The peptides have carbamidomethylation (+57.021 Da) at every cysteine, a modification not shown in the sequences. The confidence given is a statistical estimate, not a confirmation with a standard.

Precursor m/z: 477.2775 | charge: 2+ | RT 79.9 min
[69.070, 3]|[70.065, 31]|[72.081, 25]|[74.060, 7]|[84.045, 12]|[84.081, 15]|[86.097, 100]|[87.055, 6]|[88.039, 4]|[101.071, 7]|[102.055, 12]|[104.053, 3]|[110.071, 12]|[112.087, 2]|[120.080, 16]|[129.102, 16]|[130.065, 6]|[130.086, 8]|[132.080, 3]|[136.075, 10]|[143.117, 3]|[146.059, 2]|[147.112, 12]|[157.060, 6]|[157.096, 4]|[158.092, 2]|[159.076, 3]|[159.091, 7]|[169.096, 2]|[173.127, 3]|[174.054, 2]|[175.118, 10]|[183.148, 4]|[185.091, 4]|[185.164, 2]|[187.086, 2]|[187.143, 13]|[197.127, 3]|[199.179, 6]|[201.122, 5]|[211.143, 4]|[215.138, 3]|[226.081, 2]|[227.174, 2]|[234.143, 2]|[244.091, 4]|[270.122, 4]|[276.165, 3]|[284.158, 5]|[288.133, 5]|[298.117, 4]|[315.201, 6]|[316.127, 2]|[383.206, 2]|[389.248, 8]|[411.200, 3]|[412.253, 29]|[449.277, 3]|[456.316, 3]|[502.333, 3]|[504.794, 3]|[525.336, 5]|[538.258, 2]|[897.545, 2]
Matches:
  EWILPPAK (confident)
Formula: C47H72N10O11
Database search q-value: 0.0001
Protein: Uncharacterized LOC115591284 (LOC115591284, A0A671UTC1)
Protein positions: 39-46
Species: Sparus aurata
Neutral mass: 952.540 Da
Matched peaks: 86.097 = Imm-L/I, 70.065 = Imm-P, 412.253 = y4, 129.102 = y1-H2O, 84.081 = Imm-K-NH3, 84.045 = Imm-E-H2O, 147.112 = y1, 102.055 = a1, 130.086 = y1-NH3, 159.091 = Imm-W, 199.179 = int IL-CO, 315.201 = y3, 288.133 = a2, 525.336 = y5, 201.122 = y2-NH3, 183.148 = int LP-CO, 298.117 = b2-H2O, 211.143 = int LP, 411.200 = b3-H2O, 316.127 = b2, 227.174 = int IL, 169.096 = int PA

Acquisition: Sample source (organism): Sparus aurata. Conditions of this sample: material: skin mucus; treatment: hypoxia. The protein sample was treated with trypsin for digestion. Source instrument: Q Exactive.